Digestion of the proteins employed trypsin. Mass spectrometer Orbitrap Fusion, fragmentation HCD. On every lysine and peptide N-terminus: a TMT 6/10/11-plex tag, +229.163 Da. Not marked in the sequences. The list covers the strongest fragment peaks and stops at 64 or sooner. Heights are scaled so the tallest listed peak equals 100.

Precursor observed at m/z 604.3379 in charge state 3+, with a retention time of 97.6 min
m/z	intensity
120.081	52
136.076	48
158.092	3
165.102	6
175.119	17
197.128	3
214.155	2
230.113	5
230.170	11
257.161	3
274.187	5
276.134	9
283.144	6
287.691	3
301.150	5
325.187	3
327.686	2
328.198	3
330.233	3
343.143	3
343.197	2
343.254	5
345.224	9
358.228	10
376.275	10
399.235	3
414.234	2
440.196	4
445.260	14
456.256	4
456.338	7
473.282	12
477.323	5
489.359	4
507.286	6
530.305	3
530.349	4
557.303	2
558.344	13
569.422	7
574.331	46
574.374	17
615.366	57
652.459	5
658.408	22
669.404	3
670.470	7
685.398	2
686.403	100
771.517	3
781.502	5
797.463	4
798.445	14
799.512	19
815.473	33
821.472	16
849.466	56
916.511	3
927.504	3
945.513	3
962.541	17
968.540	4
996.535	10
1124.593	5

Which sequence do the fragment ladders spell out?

In neutral form, the 3+ precursor at m/z 604.3379 has a mass of 1809.992 Da.

y series, read from the C-terminus, starting from water plus a proton (19.018):
y1 175.119: +156.101 = R
y2 274.187: +99.068 = V
y3 345.224: +71.037 = A
y4 473.282: +128.058 = Q
y5 574.331: +101.049 = T
y7 815.473: +241.142 = tentatively L/I + Q, order unknown
y8 962.541: +147.068 = F
Interval from the last y ion to the full peptide (MH+): 848.46 = unidentified residues

Reading from the N-terminal end, the b series starts at a proton (1.007):
b1 358.228: +357.221 = Q with the terminal +229.16
b2 445.260: +87.032 = S
b3 558.344: +113.084 = L/I
b4 615.366: +57.022 = G
b5 686.403: +71.037 = A
b6 849.466: +163.063 = Y
b7 996.535: +147.069 = F
b8 1124.593: +128.058 = Q

Given the precursor mass, the b ion at 1124.593 and the y ion at 574.331 break bonds that are 113.08 apart: L/I

The assignment is QSLGAYFQLTQAVR, and calculation gives its mass as 1809.994 Da. The steps do not tell L from I, so the letters chosen there are not shown by the ladders.

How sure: 99%
Assigned peaks:
imm. F 120.081
imm. Y 136.076
y1-NH3 158.092
y1 175.119
internal TQ 230.113
cleaved tag 230.170
y2-NH3 257.161
y2 274.187
internal FQ 276.134
internal TQA 301.150
internal QLT-H2O 325.187
y3-NH3 328.198
a1 330.233
internal QLT 343.197
y3 345.224
b1 358.228
y7-H2O 2+ 399.235
internal LTQA 414.234
b2 445.260
y4-NH3 456.256
y4 473.282
a3 530.349
y5-NH3 557.303
b3 558.344
y5 574.331
b4 615.366
a5 658.408
y6-H2O 669.404
b5 686.403
y7-H2O 797.463
y7-NH3 798.445
y7 815.473
a6 821.472
b6 849.466
y8-NH3 945.513
y8 962.541
a7 968.540
b7 996.535
b8 1124.593